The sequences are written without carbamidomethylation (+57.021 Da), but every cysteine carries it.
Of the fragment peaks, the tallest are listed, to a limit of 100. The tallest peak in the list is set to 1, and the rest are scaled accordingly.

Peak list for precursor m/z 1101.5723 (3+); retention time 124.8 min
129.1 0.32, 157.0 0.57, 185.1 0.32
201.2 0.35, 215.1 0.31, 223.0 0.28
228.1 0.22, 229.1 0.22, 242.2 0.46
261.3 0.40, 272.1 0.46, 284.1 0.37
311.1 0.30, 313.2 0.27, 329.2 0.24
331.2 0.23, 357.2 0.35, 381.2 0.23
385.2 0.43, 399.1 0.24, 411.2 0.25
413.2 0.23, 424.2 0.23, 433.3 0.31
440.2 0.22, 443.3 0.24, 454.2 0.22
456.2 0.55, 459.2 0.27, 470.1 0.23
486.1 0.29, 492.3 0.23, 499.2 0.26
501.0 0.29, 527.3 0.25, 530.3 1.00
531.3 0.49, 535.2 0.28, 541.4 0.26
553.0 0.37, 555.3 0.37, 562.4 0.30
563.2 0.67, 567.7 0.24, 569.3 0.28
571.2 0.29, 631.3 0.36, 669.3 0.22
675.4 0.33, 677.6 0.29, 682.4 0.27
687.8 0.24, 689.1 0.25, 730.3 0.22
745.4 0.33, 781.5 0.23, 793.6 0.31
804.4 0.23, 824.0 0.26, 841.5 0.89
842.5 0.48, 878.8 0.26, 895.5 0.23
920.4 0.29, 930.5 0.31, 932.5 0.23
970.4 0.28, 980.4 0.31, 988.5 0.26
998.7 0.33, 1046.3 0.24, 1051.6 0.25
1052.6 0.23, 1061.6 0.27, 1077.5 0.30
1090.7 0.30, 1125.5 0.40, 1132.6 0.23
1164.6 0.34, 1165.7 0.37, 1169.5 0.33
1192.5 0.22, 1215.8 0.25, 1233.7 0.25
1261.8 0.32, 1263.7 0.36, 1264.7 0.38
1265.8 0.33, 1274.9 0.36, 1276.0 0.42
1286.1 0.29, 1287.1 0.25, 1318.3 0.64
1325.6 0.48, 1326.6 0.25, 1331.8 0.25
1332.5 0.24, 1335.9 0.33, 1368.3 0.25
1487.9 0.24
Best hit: AIGVDLVSFEQAISTADFISLHM[+15.9949]PLTPATNK, 0.99
Mods: oxidation on M23
Elemental formula: C148H236N36O47S
Share of listed intensity explained: 29%
Cleavages seen: 15 of 30
Source protein: D-3-phosphoglycerate dehydrogenase (LOC101266918, A0A3Q7FY03)
Precursor neutral mass: 3301.695 Da
Labelled peaks: 129.1 y1-18; 157.0 a2; 185.1 b2; 242.2 b3; 261.3 y2; 313.2 a4; 433.3 y4; 456.2 b5; 530.3 y5; 541.4 a6; 569.3 b6; 631.3 y6; 841.5 y8; 842.5 y8+i; 980.4 y18(2+); 988.5 y9; 1125.5 y10; 1274.9 y23(2+); 1318.3 y24(2+); 1325.6 y12; 1326.6 y12+i

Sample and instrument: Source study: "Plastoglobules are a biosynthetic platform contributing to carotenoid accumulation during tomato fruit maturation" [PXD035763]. Sample from Solanum lycopersicum. For digestion, trypsin was used. For these measurements the instrument was Orbitrap Exploris 480. Fragment m/z values are accurate only to about 0.5.